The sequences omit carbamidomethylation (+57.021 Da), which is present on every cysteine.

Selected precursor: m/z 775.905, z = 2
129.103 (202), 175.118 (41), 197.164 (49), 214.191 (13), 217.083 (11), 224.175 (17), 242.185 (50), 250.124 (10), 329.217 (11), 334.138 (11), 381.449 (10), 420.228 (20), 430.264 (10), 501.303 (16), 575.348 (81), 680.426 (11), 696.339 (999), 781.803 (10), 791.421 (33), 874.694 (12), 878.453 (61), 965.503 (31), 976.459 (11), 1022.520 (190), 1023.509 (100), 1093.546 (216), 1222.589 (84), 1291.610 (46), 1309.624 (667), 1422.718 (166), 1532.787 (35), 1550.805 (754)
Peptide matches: {"KISEAGSSTDLSSLR": "secure"}
Elemental formula: C63H111N19O26; Share of listed intensity explained: 62%; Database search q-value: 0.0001; Protein: Hsp90 co-chaperone Cdc37 (LOC113499391, A0A7E5W5A9); Precursor neutral mass: 1549.795 Da
What each peak is:
129.103 202 none
175.118 41 y1
197.164 49 none
214.191 13 a2
217.083 11 internal-SE
224.175 17 b2-H2O
242.185 50 b2
250.124 10 none
329.217 11 b3
334.138 11 none
381.449 10 none
420.228 20 none
430.264 10 none
501.303 16 none
575.348 81 y5
680.426 11 none
696.339 999 none
781.803 10 none
791.421 33 y7
874.694 12 none
878.453 61 y8
965.503 31 y9
976.459 11 b10
1022.520 190 y10
1023.509 100 none
1093.546 216 y11
1222.589 84 y12
1291.610 46 y13-H2O
1309.624 667 y13
1422.718 166 y14
1532.787 35 none
1550.805 754 prec

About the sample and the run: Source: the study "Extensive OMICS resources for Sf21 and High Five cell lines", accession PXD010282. Organisms in this study: Spodoptera frugiperda and Trichoplusia ni. Recorded for this sample: strain: High Five; material: cells; extract: tryptic peptides, high pH reversed-phase prefractionated; method: MaxQuant Andromeda peak list, HCD FTMS. Protease for the digest: trypsin. These are deconvoluted peaks, so an ion of higher charge, the precursor included, can appear at its 1+ m/z.